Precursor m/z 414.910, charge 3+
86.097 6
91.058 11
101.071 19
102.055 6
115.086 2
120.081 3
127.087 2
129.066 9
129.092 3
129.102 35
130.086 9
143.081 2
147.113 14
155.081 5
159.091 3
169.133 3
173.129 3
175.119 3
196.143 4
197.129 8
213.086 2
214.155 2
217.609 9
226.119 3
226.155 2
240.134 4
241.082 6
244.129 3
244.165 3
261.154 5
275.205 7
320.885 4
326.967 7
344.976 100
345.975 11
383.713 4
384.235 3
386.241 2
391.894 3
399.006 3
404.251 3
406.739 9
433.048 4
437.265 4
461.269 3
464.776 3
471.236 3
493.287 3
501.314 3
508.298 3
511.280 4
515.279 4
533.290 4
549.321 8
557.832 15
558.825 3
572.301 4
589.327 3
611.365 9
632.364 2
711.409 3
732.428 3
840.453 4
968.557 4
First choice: GAVRLNVEEKK
Reliability: 99%
Molecular formula: C53H95N17O17
Backbone bonds with an ion: 8 of 10
From protein: Ras GTPase-activating protein-binding protein 1 (G3bp1, P97855)
Neutral mass: 1241.708 Da
Stretches of unproven order: G1-A2, L5-N6
Peaks accounted for: y1 = 147.11, y2 = 275.21, y3 = 404.25, y4 = 533.29, y5 = 632.36, y8(2+) = 508.30, y9(2+) = 557.83, b2 = 129.07, b4 = 384.24, b6 = 611.37, y1-H2O = 129.10, y1-NH3 = 130.09, y3-H2O = 386.24, y4-H2O = 515.28, y9-NH3(2+) = 549.32, a2 = 101.07, immonium L/I = 86.10, immonium E = 102.06

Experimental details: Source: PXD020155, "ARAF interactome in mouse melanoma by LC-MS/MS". The sample material stems from Mus musculus. Sample conditions: strain: NRAS-mutated mouse melanoma cells; material: cultured melanoma cells; medium: HAM F-12 with 10% fetal bovine serum; extract: anti-ARAF immunoprecipitation, on-bead tryptic digest. enzyme=trypsin. How were the spectra acquired? On Q Exactive HF-X, using HCD.